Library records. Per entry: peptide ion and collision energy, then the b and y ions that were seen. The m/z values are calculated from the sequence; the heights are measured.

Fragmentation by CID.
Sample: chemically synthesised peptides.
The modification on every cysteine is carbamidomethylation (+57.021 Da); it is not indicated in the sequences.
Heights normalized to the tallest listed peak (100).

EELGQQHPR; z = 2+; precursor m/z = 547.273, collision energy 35
-----
175.119	10% y(1)
259.092	21% b(2)
269.148	2% y(4)^2
272.172	100% y(2)
333.178	3% y(5)^2
361.688	15% y(6)^2
372.177	8% b(3)
409.231	61% y(3)
411.691	5% b(7)^2
418.230	94% y(7)^2
429.198	19% b(4)
460.217	9% b(8)^2
482.752	31% y(8)^2
557.257	7% b(5)
665.348	25% y(5)
685.315	11% b(6)
722.369	51% y(6)
822.374	60% b(7)
835.453	27% y(7)
919.427	6% b(8)
964.496	3% y(8)
-----

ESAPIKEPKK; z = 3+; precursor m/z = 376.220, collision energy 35
-----
138.108	1% y(2)^2
147.113	7% y(1)
186.634	75% y(3)^2
217.082	2% b(2)
251.155	2% y(4)^2
275.208	3% y(2)
288.119	2% b(3)
313.679	1% b(6)^2
315.203	12% y(5)^2
372.261	14% y(3)
420.271	100% y(7)^2
426.727	1% b(8)^2
455.790	28% y(8)^2
490.774	33% b(9)^2
498.256	2% b(5)
499.306	13% y(9)^2
501.303	5% y(4)
626.351	1% b(6)
629.398	1% y(5)
742.482	1% y(6)
755.393	1% b(7)
-----

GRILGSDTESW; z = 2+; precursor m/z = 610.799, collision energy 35
-----
205.097	35% y(1)
214.130	3% b(2)
249.163	1% b(5)^2
292.129	65% y(2)
327.214	7% b(3)
350.193	1% b(7)^2
421.172	4% y(3)
440.298	36% b(4)
465.238	2% b(9)^2
497.319	9% b(5)
508.754	24% b(10)^2
522.219	8% y(4)
582.288	1% y(10)^2
584.352	20% b(6)
637.246	7% y(5)
699.378	15% b(7)
724.278	6% y(6)
781.300	25% y(7)
800.426	15% b(8)
894.384	9% y(8)
929.469	100% b(9)
1007.468	3% y(9)
1016.501	97% b(10)
-----

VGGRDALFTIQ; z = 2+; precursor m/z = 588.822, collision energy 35
-----
214.119	1% b(3)
243.127	1% b(5)^2
260.160	21% y(2)
335.188	1% b(7)^2
361.208	20% y(3)
370.220	2% b(4)
408.722	1% b(8)^2
459.246	17% b(9)^2
482.267	1% y(8)^2
485.247	5% b(5)
508.277	30% y(4)
510.777	2% y(9)^2
515.788	31% b(10)^2
539.288	1% y(10)^2
556.284	7% b(6)
621.361	4% y(5)
669.368	39% b(7)
692.398	2% y(6)
807.425	1% y(7)
816.436	64% b(8)
917.484	41% b(9)
963.526	1% y(8)
1020.547	1% y(9)
1030.568	100% b(10)
1077.569	1% y(10)
-----

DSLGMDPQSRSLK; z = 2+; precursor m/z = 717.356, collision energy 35
-----
203.066	1% b(2)
260.197	1% y(2)
316.150	2% b(3)
347.229	1% y(3)
373.172	5% b(4)
408.240	5% y(7)^2
465.754	2% y(8)^2
503.330	2% y(4)
504.212	6% b(5)
531.274	2% y(9)^2
544.245	1% b(10)^2
559.785	12% y(10)^2
587.761	1% b(11)^2
590.362	3% y(5)
616.327	10% y(11)^2
619.239	16% b(6)
644.304	1% b(12)^2
659.843	67% y(12)^2
718.421	1% y(6)
815.473	100% y(7)
844.351	1% b(8)
930.500	10% y(8)
931.383	4% b(9)
1061.541	3% y(9)
1087.484	2% b(10)
1118.562	7% y(10)
1174.516	3% b(11)
1231.646	1% y(11)
1287.600	11% b(12)
-----

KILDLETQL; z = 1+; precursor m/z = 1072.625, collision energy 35
-----
355.270	3% b(3)
361.208	2% y(3)
470.297	18% b(4)
490.251	1% y(4)
583.381	13% b(5)
603.335	3% y(5)
712.424	44% b(6)
718.362	1% y(6)
813.472	38% b(7)
831.446	5% y(7)
941.530	100% b(8)
944.530	2% y(8)
-----

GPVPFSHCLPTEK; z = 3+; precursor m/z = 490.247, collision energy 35
-----
147.113	1% y(1)
155.081	3% b(2)
189.105	1% y(3)^2
237.632	1% y(4)^2
254.150	7% b(3)
276.155	1% y(2)
294.174	1% y(5)^2
351.203	1% b(4)
361.685	1% b(7)^2
374.189	1% y(6)^2
377.203	1% y(3)
441.700	1% b(8)^2
442.718	1% y(7)^2
474.256	1% y(4)
498.271	1% b(5)
546.768	1% b(10)^2
559.769	1% y(9)^2
585.303	1% b(6)
587.340	1% y(5)
597.292	1% b(11)^2
608.295	100% y(10)^2
657.829	15% y(11)^2
661.814	1% b(12)^2
722.362	1% b(7)
747.371	1% y(6)
882.393	1% b(8)
884.429	1% y(7)
971.461	1% y(8)
995.477	1% b(9)
-----